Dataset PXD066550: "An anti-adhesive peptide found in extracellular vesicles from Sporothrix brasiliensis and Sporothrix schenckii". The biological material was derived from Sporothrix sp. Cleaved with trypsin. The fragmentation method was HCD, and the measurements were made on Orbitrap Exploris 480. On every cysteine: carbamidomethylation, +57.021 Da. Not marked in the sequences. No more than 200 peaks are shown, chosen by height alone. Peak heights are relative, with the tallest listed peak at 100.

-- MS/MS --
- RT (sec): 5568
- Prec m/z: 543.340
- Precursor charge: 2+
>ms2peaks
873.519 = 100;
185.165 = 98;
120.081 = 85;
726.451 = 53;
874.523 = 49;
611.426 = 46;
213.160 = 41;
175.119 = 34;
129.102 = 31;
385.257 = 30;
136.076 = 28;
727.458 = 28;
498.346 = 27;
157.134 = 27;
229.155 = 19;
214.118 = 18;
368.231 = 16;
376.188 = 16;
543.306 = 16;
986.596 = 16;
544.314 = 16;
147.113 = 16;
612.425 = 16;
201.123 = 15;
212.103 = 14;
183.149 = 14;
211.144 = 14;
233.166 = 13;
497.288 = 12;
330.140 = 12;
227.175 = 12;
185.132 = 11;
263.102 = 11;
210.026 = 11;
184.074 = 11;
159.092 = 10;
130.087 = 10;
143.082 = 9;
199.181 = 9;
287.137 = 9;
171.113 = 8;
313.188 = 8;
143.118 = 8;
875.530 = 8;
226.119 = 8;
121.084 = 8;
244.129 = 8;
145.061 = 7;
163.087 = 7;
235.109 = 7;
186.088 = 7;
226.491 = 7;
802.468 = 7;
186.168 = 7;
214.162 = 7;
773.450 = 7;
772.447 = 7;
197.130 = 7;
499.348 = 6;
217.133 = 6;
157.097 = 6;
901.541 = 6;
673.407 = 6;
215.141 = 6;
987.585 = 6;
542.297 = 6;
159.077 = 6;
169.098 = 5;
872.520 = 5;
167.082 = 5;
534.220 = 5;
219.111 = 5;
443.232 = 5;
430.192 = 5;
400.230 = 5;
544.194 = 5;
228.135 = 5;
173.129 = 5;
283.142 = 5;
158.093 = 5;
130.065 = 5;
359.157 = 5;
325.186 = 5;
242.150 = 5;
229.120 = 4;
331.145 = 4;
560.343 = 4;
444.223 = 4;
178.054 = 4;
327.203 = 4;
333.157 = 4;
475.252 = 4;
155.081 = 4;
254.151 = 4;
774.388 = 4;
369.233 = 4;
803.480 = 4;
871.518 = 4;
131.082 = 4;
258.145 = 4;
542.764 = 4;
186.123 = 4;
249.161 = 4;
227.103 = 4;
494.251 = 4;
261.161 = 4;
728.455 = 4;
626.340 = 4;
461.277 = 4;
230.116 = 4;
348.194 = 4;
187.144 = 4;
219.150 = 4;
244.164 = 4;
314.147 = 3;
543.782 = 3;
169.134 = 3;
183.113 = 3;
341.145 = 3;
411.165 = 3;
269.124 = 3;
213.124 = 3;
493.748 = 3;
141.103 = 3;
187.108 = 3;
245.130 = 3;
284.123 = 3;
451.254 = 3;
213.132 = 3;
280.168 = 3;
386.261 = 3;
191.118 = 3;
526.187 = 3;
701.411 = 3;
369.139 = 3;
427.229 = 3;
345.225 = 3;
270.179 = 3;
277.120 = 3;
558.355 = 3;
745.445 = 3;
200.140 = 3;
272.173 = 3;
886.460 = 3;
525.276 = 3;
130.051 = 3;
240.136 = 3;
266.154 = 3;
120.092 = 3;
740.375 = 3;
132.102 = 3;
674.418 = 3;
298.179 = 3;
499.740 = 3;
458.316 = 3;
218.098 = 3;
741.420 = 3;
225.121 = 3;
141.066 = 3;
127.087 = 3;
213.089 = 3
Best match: VLFDILPLR
Posterior probability: 0.99
Share of listed intensity explained: 53%
Bonds covered: 7 of 8
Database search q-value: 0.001
Fragment assignments: imm. F at 120.08, imm. F iso1 at 121.08, y1-NH3 at 158.09, y1 at 175.12, int. LP-CO at 183.15, a2 at 185.17, a2 iso1 at 186.17, int. IL-CO at 199.18, int. DI-CO at 201.12, int. LP at 211.14, b2 at 213.16, b2 iso1 at 214.16, int. IL at 227.18, int. DI at 229.12, int. LF-CO at 233.17, int. FD-CO at 235.11, int. LF at 261.16, int. FD at 263.10, y3-NH3 at 368.23, y3-NH3 iso1 at 369.23, int. LFD at 376.19, y3 at 385.26, y3 iso1 at 386.26, b4 at 475.25, y4 at 498.35, y4 iso1 at 499.35, y5 at 611.43, y5 iso1 at 612.43, b6 at 701.41, y6 at 726.45, y6 iso1 at 727.46, y6 iso2 at 728.46, y7 at 873.52, y7 iso1 at 874.52, y7 iso2 at 875.53, y8 at 986.60